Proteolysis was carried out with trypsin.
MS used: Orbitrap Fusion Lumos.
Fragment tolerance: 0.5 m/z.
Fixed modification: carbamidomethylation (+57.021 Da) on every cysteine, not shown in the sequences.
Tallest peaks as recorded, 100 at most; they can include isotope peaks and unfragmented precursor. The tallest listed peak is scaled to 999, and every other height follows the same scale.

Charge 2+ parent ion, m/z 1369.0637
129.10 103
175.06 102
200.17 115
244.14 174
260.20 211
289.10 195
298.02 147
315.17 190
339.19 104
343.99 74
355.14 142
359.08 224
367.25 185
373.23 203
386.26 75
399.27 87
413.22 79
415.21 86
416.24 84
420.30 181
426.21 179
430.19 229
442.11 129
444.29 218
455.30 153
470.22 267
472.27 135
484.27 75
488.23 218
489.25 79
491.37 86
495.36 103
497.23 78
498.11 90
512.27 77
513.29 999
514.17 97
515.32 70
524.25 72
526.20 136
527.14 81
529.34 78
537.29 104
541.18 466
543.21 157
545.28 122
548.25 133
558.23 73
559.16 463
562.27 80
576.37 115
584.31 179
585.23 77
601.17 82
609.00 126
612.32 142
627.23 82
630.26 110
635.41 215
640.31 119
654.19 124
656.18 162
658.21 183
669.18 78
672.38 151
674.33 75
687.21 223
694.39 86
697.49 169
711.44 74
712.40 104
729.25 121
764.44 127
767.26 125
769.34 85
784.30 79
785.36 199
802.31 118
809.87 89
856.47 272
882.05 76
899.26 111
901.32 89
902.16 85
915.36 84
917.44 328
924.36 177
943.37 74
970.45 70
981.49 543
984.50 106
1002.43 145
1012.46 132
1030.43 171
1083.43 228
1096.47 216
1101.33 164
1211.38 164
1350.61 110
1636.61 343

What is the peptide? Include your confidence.
1. DGAEDAQDDLAPSIQDDGCESGACKI | confident

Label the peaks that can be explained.
- 260.20: y2
- 420.30: y3
- 491.37: y4
- 548.25: y5
- 635.41: y6
- 764.44: y7
- 924.36: y8
- 981.49: y9
- 1096.47: y10
- 1636.61: y15
- 244.14: b3
- 373.23: b4
- 488.23: b5
- 559.16: b6
- 687.21: b7
- 802.31: b8
- 917.44: b9
- 1030.43: b10
- 355.14: b4-H2O
- 470.22: b5-H2O
- 541.18: b6-H2O
- 669.18: b7-H2O
- 784.30: b8-H2O
- 785.36: b8-NH3
- 1012.46: b10-H2O
- 1083.43: b11-H2O
- 1002.43: a10
- 489.25: b5 isotope